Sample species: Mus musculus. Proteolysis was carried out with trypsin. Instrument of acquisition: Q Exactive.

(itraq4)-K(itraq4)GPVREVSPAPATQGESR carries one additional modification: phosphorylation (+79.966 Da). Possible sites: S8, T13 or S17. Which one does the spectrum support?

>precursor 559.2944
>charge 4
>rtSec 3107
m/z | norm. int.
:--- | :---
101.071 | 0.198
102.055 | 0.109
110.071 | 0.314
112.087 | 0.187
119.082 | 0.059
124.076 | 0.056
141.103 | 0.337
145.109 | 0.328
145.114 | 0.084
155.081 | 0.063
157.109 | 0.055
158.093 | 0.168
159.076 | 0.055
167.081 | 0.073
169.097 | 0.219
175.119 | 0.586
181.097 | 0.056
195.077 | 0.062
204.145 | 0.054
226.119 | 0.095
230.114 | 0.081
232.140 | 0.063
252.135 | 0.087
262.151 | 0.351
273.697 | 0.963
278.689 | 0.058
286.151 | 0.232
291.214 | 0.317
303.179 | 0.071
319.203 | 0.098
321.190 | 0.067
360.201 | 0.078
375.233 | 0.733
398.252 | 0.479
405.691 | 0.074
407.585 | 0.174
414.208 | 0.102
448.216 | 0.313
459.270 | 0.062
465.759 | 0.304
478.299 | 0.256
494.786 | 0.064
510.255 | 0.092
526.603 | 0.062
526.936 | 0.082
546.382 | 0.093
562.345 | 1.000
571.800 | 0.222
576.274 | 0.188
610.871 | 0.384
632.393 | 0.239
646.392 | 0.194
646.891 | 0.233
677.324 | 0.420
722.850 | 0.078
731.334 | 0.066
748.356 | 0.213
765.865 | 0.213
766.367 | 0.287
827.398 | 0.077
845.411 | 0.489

S8 is the site: (itraq4)-K(itraq4)GPVREVS(ph)PAPATQGESR. Compatible with y6 at 677.324, y7 at 748.356 and y8 at 845.411: S8. Not compatible: T13. Looking at y2 at 262.151, y6 at 677.324 and y8 at 845.411, the match is with S8, not with S17.

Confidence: near certain, 99%
What each peak is: immonium Q 101.071, immonium E 102.055, immonium R-NH3 112.087, intact tag 145.109, y1-H2O 157.109, y1-NH3 158.093, y1 175.119, y2 262.151, b6 3+ 319.203, y8-H2O 2+ 414.208, y4 448.216, b6 2+ 478.299, b8-H3PO4 2+ 562.345, y5 576.274, b9-H3PO4 2+ 610.871, b10-H3PO4 2+ 646.392, b10-H3PO4 2+ iso1 646.891, y6 677.324, y7-NH3 731.334, y7 748.356, y8-H2O 827.398, y8 845.411